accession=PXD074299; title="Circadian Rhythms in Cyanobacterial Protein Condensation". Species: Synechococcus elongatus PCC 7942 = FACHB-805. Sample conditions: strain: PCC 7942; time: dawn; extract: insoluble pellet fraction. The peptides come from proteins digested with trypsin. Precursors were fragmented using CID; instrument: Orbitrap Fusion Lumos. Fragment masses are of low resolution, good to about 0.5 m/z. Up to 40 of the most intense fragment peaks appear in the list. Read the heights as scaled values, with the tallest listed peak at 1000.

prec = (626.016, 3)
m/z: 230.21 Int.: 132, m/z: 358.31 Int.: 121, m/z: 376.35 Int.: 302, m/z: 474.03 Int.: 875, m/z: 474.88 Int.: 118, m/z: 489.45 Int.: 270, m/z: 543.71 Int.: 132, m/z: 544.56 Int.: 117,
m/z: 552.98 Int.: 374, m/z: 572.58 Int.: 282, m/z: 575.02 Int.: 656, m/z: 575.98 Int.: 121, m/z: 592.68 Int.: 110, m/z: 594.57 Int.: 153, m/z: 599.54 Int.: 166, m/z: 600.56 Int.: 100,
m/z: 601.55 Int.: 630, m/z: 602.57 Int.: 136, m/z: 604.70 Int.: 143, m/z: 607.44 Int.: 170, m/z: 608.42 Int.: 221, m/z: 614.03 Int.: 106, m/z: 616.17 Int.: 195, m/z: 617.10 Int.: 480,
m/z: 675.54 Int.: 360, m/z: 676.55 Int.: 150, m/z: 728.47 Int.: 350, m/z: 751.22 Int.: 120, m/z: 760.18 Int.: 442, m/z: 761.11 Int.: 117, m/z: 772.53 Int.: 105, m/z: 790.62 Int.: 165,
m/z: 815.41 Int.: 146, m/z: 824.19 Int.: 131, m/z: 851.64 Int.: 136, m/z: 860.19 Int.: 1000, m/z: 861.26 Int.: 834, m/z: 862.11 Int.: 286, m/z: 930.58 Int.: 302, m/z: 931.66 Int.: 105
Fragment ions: 376.35 = y1; 489.45 = y2; 675.54 = y3; 790.62 = y4; 474.03 = y5++; 575.02 = y7++; 760.18 = y10++; 358.31 = b1; 599.54 = b3; 728.47 = b4; 815.41 = b5; 930.58 = b6; 601.55 = b8++; 772.53 = y4-H2O; 751.22 = b10++ or y10-H2O++; 676.55 = y3 13C; 931.66 = b6 13C
Proposed peptide: [TMT6plex]-QLQESDRDWLK[TMT6plex] (prob. 0.99)
Modified residues: a TMT 6/10/11-plex tag on the N-terminus and a TMT 6/10/11-plex tag on K11
Chemical formula: C77[13C]8H136N20[15N]2O25
Monoisotopic mass: 1875.0256 Da
Backbone bonds with an ion: 9 of 10
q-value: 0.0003
Neutral mass: 1875.026 Da
Stretches of unproven order: L2-Q3